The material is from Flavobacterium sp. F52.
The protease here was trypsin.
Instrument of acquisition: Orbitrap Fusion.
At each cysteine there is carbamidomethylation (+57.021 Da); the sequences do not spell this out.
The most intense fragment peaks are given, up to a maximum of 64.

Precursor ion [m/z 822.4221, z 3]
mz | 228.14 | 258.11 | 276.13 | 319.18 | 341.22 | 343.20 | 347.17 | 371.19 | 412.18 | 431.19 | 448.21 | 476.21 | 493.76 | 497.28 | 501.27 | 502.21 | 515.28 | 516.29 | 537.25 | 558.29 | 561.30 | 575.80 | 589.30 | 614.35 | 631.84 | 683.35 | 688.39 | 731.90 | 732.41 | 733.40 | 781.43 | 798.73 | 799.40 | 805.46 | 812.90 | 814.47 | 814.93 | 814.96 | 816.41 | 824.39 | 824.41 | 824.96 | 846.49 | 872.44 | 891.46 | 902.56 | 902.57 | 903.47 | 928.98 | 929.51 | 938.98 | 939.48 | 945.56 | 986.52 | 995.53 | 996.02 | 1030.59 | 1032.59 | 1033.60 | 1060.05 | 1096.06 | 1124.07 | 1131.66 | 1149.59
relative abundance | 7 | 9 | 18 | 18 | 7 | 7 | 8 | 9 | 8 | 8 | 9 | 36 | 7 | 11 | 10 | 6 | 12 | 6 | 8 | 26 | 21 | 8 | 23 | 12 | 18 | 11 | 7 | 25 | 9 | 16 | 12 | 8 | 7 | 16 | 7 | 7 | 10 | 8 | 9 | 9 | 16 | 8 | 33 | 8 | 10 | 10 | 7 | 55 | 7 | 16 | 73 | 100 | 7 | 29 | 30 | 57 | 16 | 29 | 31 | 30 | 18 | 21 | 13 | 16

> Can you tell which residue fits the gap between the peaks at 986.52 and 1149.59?
It works out to 163.07, which fits tyrosine (Y) (residue mass 163.06).

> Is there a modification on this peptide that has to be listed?
No modifications to list.

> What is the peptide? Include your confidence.
1. AFGAEIADEVSILYGGSVKPENAK (very strong, 99%)

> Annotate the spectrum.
{"b(3)": 276.13, "a(4)": 319.18, "b(4)": 347.17, "int GAEI": 371.19, "int PENA": 412.18, "a(5)": 448.21, "b(5)": 476.21, "y(10)(2+)": 493.76, "y(5)": 558.29, "a(6)": 561.30, "b(6)": 589.30, "y(12)(2+)": 631.84, "y(13)(2+)": 688.39, "y(14)(2+)": 731.90, "y(15)(2+)": 781.43, "prec-18(3+)": 816.41, "y(17)(2+)": 903.47, "y(9)": 929.51, "y(18)(2+)": 938.98, "y(18)(2+) M+1": 939.48, "y(10)": 986.52, "y(19)(2+)": 995.53, "y(19)(2+) M+1": 996.02, "y(20)(2+)": 1060.05, "y(22)(2+)": 1124.07, "y(11)": 1149.59}

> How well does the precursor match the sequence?
Theoretical m/z 822.4235; mass error -1.7 ppm.

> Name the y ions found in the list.
y5, y9, y10, y11, y12, y13, y14, y15, y17, y18, y19, y20 and y22.

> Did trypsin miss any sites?
Zero.

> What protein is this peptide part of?
Triosephosphate isomerase (tpiA, A0A444VSC6, Flavobacterium anhuiense), residues 197 to 220.